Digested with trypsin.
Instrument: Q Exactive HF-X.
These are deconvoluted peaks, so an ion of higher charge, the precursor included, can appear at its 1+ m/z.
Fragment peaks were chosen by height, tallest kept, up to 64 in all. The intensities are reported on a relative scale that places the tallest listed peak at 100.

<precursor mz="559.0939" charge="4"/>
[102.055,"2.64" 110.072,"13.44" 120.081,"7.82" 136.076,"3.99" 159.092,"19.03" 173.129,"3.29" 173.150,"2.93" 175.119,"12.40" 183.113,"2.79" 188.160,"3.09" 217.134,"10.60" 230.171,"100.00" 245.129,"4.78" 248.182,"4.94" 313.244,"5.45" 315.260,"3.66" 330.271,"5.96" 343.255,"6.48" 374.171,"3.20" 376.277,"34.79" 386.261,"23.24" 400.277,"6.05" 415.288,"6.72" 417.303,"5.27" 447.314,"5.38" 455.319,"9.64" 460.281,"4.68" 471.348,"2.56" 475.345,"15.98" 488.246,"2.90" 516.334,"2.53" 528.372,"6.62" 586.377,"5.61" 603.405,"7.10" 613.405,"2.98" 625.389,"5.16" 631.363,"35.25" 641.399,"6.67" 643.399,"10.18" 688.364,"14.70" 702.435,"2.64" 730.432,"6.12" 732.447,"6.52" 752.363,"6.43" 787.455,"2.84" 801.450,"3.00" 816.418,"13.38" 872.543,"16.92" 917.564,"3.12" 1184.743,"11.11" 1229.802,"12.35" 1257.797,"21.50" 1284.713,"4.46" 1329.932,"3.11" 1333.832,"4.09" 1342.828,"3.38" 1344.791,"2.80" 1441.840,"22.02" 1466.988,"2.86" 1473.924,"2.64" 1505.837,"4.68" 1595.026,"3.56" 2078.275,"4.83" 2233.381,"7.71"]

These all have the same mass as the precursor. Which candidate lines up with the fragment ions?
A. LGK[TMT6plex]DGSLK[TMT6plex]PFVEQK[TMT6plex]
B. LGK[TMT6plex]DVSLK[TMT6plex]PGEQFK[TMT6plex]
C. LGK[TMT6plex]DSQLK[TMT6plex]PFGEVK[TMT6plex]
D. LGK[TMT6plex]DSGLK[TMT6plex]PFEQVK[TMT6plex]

(D)
The matched b and y ions number 7 for A, 3 for B, 5 for C and 10 for D.

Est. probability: 99%
Assigned peaks:
230.171 → whole tag
376.277 → y1
1257.797 → b8
475.345 → y2
1229.802 → a8
643.399 → b4
120.081 → imm F
603.405 → y3
528.372 → b3
732.447 → y4
730.432 → b5
586.377 → y3-NH3
625.389 → b4-H2O
1333.832 → y7
374.171 → int. PFE
787.455 → b6
102.055 → imm E
702.435 → a5